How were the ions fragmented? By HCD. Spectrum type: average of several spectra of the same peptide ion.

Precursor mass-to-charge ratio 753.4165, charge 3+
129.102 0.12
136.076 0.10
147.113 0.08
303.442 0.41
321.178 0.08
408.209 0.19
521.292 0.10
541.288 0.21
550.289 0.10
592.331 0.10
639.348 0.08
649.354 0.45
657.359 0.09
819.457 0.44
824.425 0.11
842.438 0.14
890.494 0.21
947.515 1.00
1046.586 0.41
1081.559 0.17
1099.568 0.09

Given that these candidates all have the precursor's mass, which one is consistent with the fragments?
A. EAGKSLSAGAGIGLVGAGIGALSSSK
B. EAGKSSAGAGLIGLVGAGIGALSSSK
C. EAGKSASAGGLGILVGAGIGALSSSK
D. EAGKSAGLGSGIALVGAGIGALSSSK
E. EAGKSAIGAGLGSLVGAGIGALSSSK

EAGKSAIGAGLGSLVGAGIGALSSSK, candidate E. The b and y ions that match come to 12 for A, 12 for B, 12 for C, 12 for D and 14 for E.

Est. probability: 99%
Peak labels: 947.515 y11 | 649.354 y7 | 819.457 y9 | 1046.586 y12 | 890.494 y10 | 541.288 b13-H2O^2+ | 408.209 y4 | 1081.559 b13-H2O | 842.438 b10 | 129.102 y1-H2O | 824.425 b10-H2O | 592.331 y6 | 550.289 b13^2+ | 521.292 y5 | 1099.568 b13 | 657.359 b7 | 321.178 y3 | 639.348 b7-H2O | 147.113 y1